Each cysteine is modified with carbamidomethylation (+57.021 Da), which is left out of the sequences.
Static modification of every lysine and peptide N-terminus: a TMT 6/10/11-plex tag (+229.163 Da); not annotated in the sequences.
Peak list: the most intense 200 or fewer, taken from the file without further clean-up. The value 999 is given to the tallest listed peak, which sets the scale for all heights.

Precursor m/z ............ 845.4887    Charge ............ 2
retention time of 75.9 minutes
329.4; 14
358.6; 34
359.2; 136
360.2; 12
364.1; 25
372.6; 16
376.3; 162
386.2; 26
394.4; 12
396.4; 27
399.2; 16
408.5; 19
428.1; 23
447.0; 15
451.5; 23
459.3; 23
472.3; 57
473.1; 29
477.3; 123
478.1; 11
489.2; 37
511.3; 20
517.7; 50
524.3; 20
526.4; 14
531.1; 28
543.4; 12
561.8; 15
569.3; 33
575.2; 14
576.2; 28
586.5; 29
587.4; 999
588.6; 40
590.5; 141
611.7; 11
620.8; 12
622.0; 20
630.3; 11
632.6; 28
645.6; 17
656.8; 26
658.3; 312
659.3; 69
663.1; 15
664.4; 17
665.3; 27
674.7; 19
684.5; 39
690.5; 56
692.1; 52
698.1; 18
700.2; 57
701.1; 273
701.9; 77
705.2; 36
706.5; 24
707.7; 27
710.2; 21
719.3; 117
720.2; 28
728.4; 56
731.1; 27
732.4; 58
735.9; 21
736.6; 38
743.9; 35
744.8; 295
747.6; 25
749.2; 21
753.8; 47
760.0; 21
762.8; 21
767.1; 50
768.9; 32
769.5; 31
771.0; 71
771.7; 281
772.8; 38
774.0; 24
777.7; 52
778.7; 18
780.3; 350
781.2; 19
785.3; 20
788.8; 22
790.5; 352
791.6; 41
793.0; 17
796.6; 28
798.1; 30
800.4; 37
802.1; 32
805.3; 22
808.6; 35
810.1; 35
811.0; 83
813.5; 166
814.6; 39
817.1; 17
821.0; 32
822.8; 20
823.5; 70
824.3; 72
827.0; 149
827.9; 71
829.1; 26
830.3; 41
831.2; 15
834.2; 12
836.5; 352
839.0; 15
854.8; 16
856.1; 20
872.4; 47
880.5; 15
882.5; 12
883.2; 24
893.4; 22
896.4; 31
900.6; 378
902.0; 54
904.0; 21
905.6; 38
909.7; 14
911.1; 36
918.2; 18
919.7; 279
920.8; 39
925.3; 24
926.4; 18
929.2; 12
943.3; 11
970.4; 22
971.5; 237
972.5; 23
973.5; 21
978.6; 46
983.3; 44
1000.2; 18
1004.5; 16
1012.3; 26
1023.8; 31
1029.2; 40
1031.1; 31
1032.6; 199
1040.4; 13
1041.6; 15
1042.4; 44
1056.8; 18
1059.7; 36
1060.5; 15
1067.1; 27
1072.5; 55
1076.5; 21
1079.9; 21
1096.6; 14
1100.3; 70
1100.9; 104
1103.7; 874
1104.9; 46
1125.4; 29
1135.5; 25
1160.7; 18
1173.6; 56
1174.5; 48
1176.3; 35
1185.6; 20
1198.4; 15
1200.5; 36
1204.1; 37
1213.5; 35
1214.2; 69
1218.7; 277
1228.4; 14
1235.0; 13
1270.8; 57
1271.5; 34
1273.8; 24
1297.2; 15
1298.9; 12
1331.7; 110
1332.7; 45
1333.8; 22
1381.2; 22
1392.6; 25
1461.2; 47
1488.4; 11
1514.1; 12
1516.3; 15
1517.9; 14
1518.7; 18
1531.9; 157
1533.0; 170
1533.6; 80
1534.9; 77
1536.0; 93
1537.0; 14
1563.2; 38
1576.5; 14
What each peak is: 359.2 (b1), 360.2 (b1 M+1), 376.3 (y1), 472.3 (b2), 477.3 (y2), 478.1 (y2 M+1), 569.3 (b3-H2O), 587.4 (b3), 590.5 (y3), 658.3 (b4), 659.3 (b4 M+1), 719.3 (y4), 720.2 (y4 M+1), 771.7 (b5), 772.8 (b5 M+1), 790.5 (y5), 791.6 (y5 M+1), 836.5 (parent-H2O++), 900.6 (b6), 919.7 (y6), 920.8 (y6 M+1), 971.5 (b7), 972.5 (b7 M+1), 1032.6 (y7), 1103.7 (y8), 1218.7 (y9), 1331.7 (y10), 1332.7 (y10 M+1)
Candidate sequences:
  ELDAIEAELTK (near certain, 99%)
Molecular formula: C69[13C]8H130N14[15N]2O25 | Calculated mass: 1688.9602 Da | Error: +1.6 ppm | Share of listed intensity explained: 47% | Bond coverage: 10 of 10 | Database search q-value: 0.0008 | Protein: HAUS augmin-like complex subunit 1 (Haus1, Q8BHX1) | Protein positions: 261-271 | Organism: Mus musculus | Stretches of unproven order: none

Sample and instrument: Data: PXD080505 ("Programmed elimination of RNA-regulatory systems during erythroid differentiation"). Species listed for the study: Homo sapiens and Mus musculus. Experimental condition: material: sorted blood reticulocytes; method: TMT multiplexed, SPS-MS3 with FAIMS; fraction: BPRP fraction 09. The proteins underwent trypsin digestion. The experiment used CID for fragmentation. Fragments were measured at unit resolution, so match them within 0.5 m/z.